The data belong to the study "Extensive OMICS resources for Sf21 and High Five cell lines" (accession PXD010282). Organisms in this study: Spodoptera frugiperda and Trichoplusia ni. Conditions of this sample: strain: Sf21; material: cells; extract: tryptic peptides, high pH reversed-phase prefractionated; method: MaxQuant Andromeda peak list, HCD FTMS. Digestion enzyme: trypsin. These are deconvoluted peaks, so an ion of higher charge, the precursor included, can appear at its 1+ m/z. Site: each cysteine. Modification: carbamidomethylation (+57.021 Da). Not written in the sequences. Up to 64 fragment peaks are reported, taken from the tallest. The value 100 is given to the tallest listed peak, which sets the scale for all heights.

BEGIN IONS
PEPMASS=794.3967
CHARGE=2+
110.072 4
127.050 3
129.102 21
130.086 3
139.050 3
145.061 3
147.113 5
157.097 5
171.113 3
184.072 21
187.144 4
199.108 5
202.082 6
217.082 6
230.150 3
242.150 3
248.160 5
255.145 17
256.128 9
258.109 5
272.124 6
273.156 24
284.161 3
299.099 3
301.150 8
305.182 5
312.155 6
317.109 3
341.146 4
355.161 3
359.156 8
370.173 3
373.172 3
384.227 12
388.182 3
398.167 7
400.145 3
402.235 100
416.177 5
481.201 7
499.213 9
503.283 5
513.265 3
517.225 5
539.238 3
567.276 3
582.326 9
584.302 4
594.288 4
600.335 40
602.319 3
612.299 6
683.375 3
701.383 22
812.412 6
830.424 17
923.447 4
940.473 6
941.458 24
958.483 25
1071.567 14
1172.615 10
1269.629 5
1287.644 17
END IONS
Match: GSGVDTIQETPTPGTK, probability 99%
Formula: C66H110N18O27
Monoisotopic mass: 1586.7788 Da
Share of listed intensity explained: 86%
Bonds covered: 14 of 15
Neutral mass: 1586.779 Da
Matched peaks: 402.235 = y4 | 600.335 = y6 | 958.483 = y9 | 273.156 = a4 | 941.458 = y9-NH3 | 701.383 = y7 | 184.072 = b3-H2O | 129.102 = y1-H2O | 830.424 = y8 | 1287.644 = y12 | 1071.567 = y10 | 384.227 = y4-H2O | 1172.615 = y11 | 256.128 = int(TPG) | 499.213 = b6-H2O | 582.326 = y6-H2O | 359.156 = int(QET) | 301.150 = b4 | 398.167 = b5-H2O | 940.473 = y9-H2O | 272.124 = int(GVD) | 812.412 = y8-H2O | 217.082 = int(DT) | 202.082 = b3 | 612.299 = b7-H2O | 416.177 = b5 | 1269.629 = y12-H2O | 305.182 = y3 | 248.160 = y2 | 517.225 = b6 | 157.097 = int(GV) | 147.113 = y1 | 199.108 = int(TP) | 503.283 = y5 | 258.109 = int(QE) | 341.146 = int(QET-H2O) | 242.150 = int(IQ) | 230.150 = y2-H2O | 171.113 = int(TP-CO) | 130.086 = y1-NH3 | 373.172 = int(GVDT) | 683.375 = y7-H2O | 145.061 = b2 | 127.050 = b2-H2O | 388.182 = a5